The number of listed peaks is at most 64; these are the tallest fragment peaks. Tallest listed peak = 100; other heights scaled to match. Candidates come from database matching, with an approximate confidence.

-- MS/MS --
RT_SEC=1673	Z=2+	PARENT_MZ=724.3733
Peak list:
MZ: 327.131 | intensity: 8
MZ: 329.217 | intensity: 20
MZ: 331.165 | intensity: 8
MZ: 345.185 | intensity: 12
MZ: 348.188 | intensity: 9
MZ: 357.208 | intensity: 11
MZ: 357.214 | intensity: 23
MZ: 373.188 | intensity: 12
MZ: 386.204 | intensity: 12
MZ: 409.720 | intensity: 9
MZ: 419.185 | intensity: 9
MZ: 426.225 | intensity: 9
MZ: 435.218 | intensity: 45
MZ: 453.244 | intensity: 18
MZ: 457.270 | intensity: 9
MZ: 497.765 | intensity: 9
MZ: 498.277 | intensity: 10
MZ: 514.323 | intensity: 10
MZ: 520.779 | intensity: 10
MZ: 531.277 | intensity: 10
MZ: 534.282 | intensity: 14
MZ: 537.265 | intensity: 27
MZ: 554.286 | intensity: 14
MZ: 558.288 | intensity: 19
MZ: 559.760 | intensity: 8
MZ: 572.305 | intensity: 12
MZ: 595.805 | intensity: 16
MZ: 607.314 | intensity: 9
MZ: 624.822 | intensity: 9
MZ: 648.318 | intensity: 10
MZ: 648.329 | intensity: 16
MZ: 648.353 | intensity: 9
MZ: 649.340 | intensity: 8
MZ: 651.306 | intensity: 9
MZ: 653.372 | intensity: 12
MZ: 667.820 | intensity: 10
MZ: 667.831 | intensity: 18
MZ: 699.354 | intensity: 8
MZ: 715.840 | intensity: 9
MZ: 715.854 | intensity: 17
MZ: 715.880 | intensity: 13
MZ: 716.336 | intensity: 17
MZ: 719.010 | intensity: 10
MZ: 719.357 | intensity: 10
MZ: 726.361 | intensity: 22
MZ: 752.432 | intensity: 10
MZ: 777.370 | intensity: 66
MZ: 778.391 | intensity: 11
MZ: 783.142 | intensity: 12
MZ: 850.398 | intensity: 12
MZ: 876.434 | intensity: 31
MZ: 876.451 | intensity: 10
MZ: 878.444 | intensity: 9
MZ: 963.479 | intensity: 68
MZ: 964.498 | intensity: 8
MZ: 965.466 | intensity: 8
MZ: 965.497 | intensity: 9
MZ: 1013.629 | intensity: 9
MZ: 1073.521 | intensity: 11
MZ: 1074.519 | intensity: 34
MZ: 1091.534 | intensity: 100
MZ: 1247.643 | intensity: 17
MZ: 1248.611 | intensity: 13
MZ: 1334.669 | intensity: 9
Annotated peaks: 329.22: a4, 331.17: y3-NH3, 348.19: y3, 357.21: b4, 435.22: y4, 534.28: y5, 537.27: y10-H2O²⁺, 554.29: b6-H2O, 572.31: b6, 595.81: y11²⁺, 648.33: y6, 653.37: b7-H2O, 667.83: y13²⁺, 715.85: parent-NH3²⁺, 777.37: y7, 876.43: y8, 963.48: y9, 1073.52: y10-H2O, 1074.52: y10-NH3, 1091.53: y10, 1247.64: y12, 1334.67: y13
Peptide: ISGVQSVENVSSNK (0.99)
Mods: none
Elemental formula: C59H102N18O24
Calculated mass: 1446.7314 Da
Error: +0.4 ppm
Intensity explained: 56%
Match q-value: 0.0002
Protein: Glucose import ATP-binding protein GlcV (NEF87_002193, A0ABY6HQX3)
Position in protein: 257-270
Taxon: Candidatus Lokiarchaeum
Neutral mass: 1446.732 Da
Stretches of unproven order: S12-K14

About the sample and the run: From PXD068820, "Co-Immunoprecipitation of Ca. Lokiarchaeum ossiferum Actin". The specimen is from Candidatus Lokiarchaeum ossiferum. Conditions of this sample: material: formaldehyde-crosslinked cell lysate; treatment: IgG beads (control); extract: immunoprecipitation, on-bead digest. The proteins had been digested by trypsin. The experiment used timsTOF HT as its mass spectrometer.